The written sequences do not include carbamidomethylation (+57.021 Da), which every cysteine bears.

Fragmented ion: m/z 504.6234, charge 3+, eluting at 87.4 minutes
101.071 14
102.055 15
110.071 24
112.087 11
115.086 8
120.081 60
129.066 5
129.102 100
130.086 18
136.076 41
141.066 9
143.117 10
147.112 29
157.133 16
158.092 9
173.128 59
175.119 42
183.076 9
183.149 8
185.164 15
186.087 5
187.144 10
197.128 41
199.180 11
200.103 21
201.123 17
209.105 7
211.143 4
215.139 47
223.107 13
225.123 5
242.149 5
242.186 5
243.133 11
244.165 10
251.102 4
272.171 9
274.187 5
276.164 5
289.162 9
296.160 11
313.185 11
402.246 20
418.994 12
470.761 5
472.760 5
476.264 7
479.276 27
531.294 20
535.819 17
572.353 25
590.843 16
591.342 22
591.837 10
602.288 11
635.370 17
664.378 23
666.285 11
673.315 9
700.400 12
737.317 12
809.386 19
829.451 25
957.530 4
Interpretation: ELAQLKEQGLLNR
ID confidence: 99%
Elemental formula: C65H114N20O21; Monoisotopic mass: 1510.8467 Da; Precursor mass error: +1.1 ppm; Share of listed intensity explained: 33%; Source protein: Golgin subfamily B member 1 (GOLGB1, Q14789); Taxon: Homo sapiens; Precursor neutral mass: 1510.848 Da; Residues whose order the peaks leave open: E1-L2, A3-Q4, E7-Q8, G9-L10
What each peak is:
101.07,imm. Q
102.06,a1
112.09,imm. R-NH3
158.09,y1-NH3
175.12,y1
215.14,a2
225.12,b2-H2O
243.13,b2
289.16,y2
296.16,b3-H2O
313.19,int LAQ
402.25,y3
470.76,b8++
479.28,y8++
535.82,y9++
572.35,y5
590.84,y10-H2O++
591.34,y10-H2O++ M+1
635.37,y11++
829.45,y7

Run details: The sample was obtained from Homo sapiens. The sample: strain: primary erythroid progenitor (CFU-E) cells; material: whole cell lysate; clinical group: healthy donor; treatment: unstimulated, growth factor deprived; method: label-free LC-MS/MS, Q Exactive. enzyme=trypsin. Precursors were fragmented using HCD.